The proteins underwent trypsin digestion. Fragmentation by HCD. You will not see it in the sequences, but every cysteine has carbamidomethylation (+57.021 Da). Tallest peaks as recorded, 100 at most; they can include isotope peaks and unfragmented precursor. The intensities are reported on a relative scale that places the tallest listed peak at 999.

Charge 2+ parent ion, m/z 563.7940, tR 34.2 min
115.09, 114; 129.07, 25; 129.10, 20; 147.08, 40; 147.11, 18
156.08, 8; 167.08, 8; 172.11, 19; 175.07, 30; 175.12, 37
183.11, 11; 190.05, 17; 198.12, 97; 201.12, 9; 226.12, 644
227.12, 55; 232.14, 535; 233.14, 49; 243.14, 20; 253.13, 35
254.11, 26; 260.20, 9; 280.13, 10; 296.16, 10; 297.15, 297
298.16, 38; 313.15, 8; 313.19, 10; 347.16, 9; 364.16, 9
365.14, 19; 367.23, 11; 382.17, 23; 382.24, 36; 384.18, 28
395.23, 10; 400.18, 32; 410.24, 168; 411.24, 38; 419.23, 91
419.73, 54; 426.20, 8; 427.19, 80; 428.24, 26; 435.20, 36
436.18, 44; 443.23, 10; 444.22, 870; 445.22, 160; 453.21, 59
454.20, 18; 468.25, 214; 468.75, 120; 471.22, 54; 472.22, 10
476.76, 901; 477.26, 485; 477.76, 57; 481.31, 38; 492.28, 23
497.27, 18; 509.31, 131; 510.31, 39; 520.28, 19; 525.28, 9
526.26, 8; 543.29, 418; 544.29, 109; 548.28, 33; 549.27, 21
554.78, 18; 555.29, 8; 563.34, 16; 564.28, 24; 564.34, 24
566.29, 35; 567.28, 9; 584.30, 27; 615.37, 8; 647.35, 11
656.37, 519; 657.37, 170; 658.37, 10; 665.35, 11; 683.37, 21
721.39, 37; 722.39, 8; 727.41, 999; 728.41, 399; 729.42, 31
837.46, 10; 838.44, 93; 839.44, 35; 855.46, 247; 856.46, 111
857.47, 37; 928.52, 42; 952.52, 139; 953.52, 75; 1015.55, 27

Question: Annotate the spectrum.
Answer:
175.12 → y1 +R
232.14 → y2 +G
347.16 → y3 +N(deam)
444.22 → y4 +P
543.29 → y5 +V
656.37 → y6 +L
727.41 → y7 +A
855.46 → y8 +Q
428.24 → y8²⁺
952.52 → y9 +P
476.76 → y9²⁺
520.28 → y10²⁺ +S
175.07 → b2 +SS
400.18 → b4 +PQ
471.22 → b5 +A
584.30 → b6 +L
683.37 → b7 +V
427.19 → y4-NH3
526.26 → y5-NH3
838.44 → y8-NH3
468.25 → y9-NH3²⁺
254.11 → b3-H2O
382.17 → b4-H2O
453.21 → b5-H2O
566.29 → b6-H2O
665.35 → b7-H2O
147.08 → a2
554.78 → precursor-H2O²⁺
198.12 → internal PQ-CO
226.12 → internal PQ
297.15 → internal PQA
313.15 → internal SPQ
313.19 → internal QAL
384.18 → internal SPQA
410.24 → internal PQAL
509.31 → internal PQALV
227.12 → internal PQ M+1
233.14 → y2 M+1
298.16 → internal PQA M+1
411.24 → internal PQAL M+1
445.22 → y4 M+1
468.75 → y9-NH3²⁺ M+1
472.22 → b5 M+1
477.26 → y9²⁺ M+1
477.76 → y9²⁺ M+2
510.31 → internal PQALV M+1
544.29 → y5 M+1
555.29 → precursor-H2O²⁺ M+1
657.37 → y6 M+1
658.37 → y6 M+2
728.41 → y7 M+1
729.42 → y7 M+2
839.44 → y8-NH3 M+1
856.46 → y8 M+1
857.47 → y8 M+2
953.52 → y9 M+1

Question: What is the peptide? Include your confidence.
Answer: SSPQALVPN(deam)GR (prob. 99%)

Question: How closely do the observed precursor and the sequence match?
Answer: Calculation gives m/z 563.7962, hence an error of -3.9 ppm.

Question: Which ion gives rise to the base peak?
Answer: m/z: 727.41 | Ion: y7 | Description: the last 7 residues (ALVPNGR), charge 1+